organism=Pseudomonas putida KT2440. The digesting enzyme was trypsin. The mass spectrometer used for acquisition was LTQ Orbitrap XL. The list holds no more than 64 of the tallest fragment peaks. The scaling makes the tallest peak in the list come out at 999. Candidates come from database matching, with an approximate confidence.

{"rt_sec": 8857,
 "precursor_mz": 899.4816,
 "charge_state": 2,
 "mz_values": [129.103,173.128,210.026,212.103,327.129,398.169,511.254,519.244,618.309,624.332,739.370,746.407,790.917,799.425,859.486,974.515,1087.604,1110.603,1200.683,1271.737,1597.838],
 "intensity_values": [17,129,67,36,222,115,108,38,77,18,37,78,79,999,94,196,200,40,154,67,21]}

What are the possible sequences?
SLPNDALIDIKVDEQK - very strong, 99%

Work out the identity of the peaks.
mz,ion
129.103,y1-H2O+
173.128,a2+
212.103,int(PN)
327.129,int(PND)
398.169,int(PNDA)
511.254,int(PNDAL)
519.244,y4+
618.309,y5+
624.332,int(PNDALI)
746.407,y6+
790.917,y14-NH3++
799.425,y14++
859.486,y7+
974.515,y8+
1087.604,y9+
1200.683,y10+
1271.737,y11+
1597.838,y14+